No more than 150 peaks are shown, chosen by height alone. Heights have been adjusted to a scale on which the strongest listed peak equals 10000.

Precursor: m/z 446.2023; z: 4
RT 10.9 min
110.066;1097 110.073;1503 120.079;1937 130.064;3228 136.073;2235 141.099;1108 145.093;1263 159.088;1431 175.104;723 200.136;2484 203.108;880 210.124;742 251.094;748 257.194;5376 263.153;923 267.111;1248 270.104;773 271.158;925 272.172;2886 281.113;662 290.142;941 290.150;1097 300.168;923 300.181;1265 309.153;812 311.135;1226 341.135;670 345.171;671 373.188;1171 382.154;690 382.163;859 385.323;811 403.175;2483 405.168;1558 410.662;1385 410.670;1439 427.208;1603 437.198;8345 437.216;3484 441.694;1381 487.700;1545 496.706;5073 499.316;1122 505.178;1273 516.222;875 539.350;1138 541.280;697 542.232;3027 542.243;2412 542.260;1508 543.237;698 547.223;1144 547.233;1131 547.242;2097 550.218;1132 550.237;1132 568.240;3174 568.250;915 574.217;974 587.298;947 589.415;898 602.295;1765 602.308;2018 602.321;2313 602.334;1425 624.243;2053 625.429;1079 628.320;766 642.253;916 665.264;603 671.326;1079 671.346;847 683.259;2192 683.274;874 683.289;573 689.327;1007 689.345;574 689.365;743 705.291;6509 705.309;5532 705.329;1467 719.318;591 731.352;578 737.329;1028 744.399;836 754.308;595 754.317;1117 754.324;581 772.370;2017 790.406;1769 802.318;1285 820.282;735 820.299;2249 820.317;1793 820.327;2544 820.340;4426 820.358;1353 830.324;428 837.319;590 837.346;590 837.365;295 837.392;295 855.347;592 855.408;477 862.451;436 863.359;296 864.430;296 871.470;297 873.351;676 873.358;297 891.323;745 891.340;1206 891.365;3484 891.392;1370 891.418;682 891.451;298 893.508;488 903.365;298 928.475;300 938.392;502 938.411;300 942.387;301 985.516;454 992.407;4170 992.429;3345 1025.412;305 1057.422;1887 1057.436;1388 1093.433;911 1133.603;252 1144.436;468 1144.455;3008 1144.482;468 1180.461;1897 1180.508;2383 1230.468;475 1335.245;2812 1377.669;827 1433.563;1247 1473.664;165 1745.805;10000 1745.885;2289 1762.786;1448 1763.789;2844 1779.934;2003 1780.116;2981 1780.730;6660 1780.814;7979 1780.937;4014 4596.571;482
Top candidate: AKLWCSTTADYDRDH
ID confidence: 99%
Alternatives: none close
PTMs: none
Formula: C76H112N22O26S
Species: Homo sapiens
Residues whose order the peaks leave open: A1-K2, L3-W4, R13-H15
Fragment matches: 110.073 is H immonium, 136.073 is Y immonium, 200.136 is b_2, 345.171 is b_6++, 403.175 is int(LWC), 410.662 is y_6++, 427.208 is y_3, 437.216 is b_8-H2O++, 441.694 is precursor-H2O++++, 487.700 is y_8-H2O++, 496.706 is y_8++, 499.316 is b_4, 542.232 is y_4, 543.237 is y_4 isotope, 547.233 is y_9++, 550.218 is int(DYDR), 602.308 is b_5, 642.253 is y_11++, 671.326 is b_6-H2O, 689.327 is b_6, 705.291 is y_5, 772.370 is b_7-H2O, 790.406 is b_7, 802.318 is y_6-H2O, 820.327 is y_6, 873.351 is y_7-H2O, 891.365 is y_7, 891.392 is precursor++, 891.451 is b_8, 992.407 is y_8, 1093.433 is y_9, 1180.508 is y_10

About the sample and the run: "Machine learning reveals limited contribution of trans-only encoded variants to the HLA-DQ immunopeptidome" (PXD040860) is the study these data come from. Sample organism: Homo sapiens. Sample conditions: run type: fraction series; strain: IHW09060; material: HLA-homozygous B lymphoblastoid cells; medium: RPMI with 15% fetal bovine serum and sodium pyruvate; extract: HLA-DQ-bound peptides (SPVL3 antibody affinity eluate); fraction: RP-HPLC fraction 19. Protease treatment was omitted before the peptides were measured. Data were collected on TripleTOF 5600.